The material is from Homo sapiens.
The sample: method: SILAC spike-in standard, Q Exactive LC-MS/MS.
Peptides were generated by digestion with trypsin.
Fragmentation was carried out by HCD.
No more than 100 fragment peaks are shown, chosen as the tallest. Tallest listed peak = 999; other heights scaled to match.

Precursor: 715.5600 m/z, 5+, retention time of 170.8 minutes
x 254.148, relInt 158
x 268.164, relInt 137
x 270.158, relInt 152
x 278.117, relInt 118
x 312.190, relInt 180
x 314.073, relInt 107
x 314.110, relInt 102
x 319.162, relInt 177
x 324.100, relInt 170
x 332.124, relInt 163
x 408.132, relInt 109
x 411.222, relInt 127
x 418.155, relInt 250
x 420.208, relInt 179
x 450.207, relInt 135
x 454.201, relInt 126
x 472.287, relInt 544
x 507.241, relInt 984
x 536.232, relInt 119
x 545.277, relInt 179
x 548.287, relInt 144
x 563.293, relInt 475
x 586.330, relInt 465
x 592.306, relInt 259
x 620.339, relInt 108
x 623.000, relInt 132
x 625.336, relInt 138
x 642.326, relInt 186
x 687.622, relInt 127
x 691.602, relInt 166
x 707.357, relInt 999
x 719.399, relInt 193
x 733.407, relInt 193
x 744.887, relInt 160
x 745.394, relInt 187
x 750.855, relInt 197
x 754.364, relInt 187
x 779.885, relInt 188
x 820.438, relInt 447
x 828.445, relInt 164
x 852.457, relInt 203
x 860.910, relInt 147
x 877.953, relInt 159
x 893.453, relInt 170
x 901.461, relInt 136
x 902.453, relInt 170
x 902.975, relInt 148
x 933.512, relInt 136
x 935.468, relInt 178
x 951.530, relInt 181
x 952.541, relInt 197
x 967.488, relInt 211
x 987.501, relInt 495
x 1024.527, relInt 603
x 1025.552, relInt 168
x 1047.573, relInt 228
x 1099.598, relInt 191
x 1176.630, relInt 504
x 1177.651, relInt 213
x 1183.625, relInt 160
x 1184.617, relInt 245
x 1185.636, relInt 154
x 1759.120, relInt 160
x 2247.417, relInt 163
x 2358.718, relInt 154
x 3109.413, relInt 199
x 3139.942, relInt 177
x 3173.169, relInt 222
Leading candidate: TPLSAAAHTHPVYC(cam)VN(deam)VVGTQNAHNLISISTDGK (prob. 90%)
Modified residues: carbamidomethylation on C14 and deamidation on N16; Monoisotopic mass: 3572.7682 Da; Error: -1.3 ppm; Share of listed intensity explained: 31%; Protein match: Cytoplasmic dynein 1 intermediate chain 2 (DYNC1I2, Q13409); Position in protein: 373-406; Protein's organism: Homo sapiens; Stretches of unproven order: T1-L3, S4-H10, P11-V12, Y13-N16, V18-A23, S28-I29, D32-K34
Identified fragments: 319.162 (y3), 420.208 (y4), 507.241 (y5), 707.357 (y7), 820.438 (y8), 933.512 (y9), 1047.573 (y10), 1184.617 (y11), 877.953 (y17++), 312.190 (b3), 987.501 (b10), 1183.625 (b12), 592.306 (b12++), 860.910 (b16++)